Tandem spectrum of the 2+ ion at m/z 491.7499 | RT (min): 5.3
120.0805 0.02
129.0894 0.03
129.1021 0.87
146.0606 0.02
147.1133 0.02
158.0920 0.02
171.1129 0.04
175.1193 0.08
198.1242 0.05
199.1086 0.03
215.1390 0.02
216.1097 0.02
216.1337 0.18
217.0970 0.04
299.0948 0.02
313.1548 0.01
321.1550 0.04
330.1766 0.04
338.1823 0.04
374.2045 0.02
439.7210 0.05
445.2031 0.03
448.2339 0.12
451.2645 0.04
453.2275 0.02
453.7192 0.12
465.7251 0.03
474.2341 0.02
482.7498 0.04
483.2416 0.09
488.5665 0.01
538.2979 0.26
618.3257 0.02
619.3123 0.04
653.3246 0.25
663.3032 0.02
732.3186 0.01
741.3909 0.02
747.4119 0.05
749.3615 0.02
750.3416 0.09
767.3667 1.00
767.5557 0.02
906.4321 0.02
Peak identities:
y1 +R 175.1193
y2 +Y 338.1823
y3 +L 451.2645
y4 +S 538.2979
y5 +D 653.3246
y6 +N 767.3667
y7++ +K 448.2339
b2 +SK 216.1337
b3 +N 330.1766
b4 +D 445.2031
y1-NH3 158.0920
y2-NH3 321.1550
y6-H2O 749.3615
y6-NH3 750.3416
y7-NH3++ 439.7210
b2-H2O 198.1242
b2-NH3 199.1086
precursor-H2O++ 482.7498
precursor-NH3++ 483.2416
Interpretation: SKNDSLYR
Estimated probability: 99%
Calculated mass: 981.4880 Da; Error: -2.8 ppm; Intensity explained: 62%; Backbone bonds with an ion: 7 of 7; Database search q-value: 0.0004; From protein: Phosphoenolpyruvate carboxykinase (CPZ25_016515, A0A4V1GMD0); Protein positions: 193-200; Organism: Eubacterium maltosivorans; Stretches of unproven order: none

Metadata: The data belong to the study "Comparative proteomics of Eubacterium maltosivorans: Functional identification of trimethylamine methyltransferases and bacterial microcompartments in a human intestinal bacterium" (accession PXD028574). The analysed material came from Eubacterium maltosivorans. The sample: material: cells; medium: basal medium with 2.5 g/L peptone and 2.5 g/L yeast extract; time: late exponential phase. The protease here was trypsin. Acquisition details: instrument Orbitrap Exploris 480, fragmentation HCD.